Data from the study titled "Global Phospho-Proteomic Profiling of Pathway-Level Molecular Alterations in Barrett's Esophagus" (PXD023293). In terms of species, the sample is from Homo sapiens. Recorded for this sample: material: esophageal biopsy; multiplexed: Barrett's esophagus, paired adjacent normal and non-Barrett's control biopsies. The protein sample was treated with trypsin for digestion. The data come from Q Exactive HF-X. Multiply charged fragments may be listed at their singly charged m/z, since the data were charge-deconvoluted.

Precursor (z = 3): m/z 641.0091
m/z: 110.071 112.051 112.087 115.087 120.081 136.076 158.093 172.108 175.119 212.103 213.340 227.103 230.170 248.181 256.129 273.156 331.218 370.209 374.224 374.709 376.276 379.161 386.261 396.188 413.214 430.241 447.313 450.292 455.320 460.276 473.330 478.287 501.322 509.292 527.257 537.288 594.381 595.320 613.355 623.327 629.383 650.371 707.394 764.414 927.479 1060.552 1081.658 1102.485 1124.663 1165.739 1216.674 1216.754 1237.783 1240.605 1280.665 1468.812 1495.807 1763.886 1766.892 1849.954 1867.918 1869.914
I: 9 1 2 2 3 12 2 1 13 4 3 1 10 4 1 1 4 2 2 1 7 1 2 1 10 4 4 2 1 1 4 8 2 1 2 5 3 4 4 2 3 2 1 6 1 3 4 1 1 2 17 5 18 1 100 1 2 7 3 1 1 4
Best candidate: (tmt)-GSYLGGYSAGR(me2)GIYSR
Assignment confidence: 35%
Alternatives: none in contention
Observed mass: 1920.005 Da
Identified fragments:
y1+	175.119
y5+	595.320
b2+	374.224
b3+	537.288
b4+	650.371
b5+	707.394
b6+	764.414
b7+	927.479
y1-NH3+	158.093
a3+	509.292
immonium R-NH3	112.087
immonium Y	136.076
whole tag	230.170